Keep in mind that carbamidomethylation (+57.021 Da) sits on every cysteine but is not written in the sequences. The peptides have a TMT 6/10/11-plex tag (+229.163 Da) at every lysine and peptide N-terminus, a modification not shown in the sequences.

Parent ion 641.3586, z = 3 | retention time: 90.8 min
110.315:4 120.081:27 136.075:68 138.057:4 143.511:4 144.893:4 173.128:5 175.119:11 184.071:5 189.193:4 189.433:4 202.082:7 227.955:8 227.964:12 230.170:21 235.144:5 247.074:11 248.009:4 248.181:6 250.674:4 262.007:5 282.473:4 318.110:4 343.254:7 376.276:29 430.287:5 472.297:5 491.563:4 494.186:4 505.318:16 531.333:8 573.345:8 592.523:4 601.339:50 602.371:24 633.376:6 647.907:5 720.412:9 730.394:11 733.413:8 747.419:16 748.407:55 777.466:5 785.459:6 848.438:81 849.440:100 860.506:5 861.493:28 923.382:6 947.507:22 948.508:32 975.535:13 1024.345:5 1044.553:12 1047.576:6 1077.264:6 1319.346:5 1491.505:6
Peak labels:
y1: 376.276
y2: 505.318
y3: 633.376
y4: 747.419
y5: 860.506
b1: 343.254
b2: 472.297
b3: 601.339
b4: 748.407
b5: 861.493
b6: 975.535
b4-H2O: 730.394
b7-H2O: 1044.553
a3: 573.345
a4: 720.412
Imm-F: 120.081
tag ion: 230.170
Match: LEEFINSLNQEK [very high]
Error: -1.2 ppm | Bond coverage: 11 of 11 | Residues whose order the peaks leave open: none

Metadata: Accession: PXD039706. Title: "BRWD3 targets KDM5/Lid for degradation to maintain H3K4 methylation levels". The origin of the sample is Drosophila melanogaster. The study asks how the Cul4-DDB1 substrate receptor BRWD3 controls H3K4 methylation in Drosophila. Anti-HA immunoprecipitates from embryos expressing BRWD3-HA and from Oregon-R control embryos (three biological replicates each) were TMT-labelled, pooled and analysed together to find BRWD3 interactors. The sample: material: embryos; time: 18-24 h after egg laying; extract: anti-HA immunoprecipitation; mixed conditions: BRWD3-HA IP and Oregon-R control IP, 3 replicates each. enzyme=trypsin. Mass spectrometer: Orbitrap Fusion. Fragmentation method: HCD.